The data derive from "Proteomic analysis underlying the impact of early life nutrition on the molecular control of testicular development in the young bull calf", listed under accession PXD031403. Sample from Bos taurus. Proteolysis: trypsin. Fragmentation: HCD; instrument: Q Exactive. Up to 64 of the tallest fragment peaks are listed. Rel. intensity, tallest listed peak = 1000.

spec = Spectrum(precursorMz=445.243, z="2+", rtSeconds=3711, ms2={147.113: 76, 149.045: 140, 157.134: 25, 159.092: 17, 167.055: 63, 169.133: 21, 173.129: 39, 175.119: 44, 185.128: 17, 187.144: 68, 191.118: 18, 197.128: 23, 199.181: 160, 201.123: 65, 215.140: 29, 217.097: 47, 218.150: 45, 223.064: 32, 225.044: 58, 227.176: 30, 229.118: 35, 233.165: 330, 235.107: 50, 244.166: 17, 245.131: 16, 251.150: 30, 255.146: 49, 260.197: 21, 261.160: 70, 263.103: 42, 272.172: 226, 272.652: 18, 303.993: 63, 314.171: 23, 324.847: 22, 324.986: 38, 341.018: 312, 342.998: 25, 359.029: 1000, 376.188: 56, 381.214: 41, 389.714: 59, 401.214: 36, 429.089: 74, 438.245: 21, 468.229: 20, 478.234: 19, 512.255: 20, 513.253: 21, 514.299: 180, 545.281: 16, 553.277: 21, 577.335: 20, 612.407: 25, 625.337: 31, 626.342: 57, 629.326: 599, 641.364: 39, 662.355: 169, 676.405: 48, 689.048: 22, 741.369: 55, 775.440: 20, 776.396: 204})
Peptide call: LFDIEPR - 0.99
PTMs: none; Calculated mass: 888.4705 Da; Explained intensity: 34%; Cleavages seen: 6 of 6; Measured neutral mass: 888.471 Da
Peak labels: 175.119 = y1, 272.172 = y2, 401.214 = y3, 514.299 = y4, 629.326 = y5, 776.396 = y6, 261.160 = b2, 376.188 = b3, 255.146 = y2-NH3, 233.165 = a2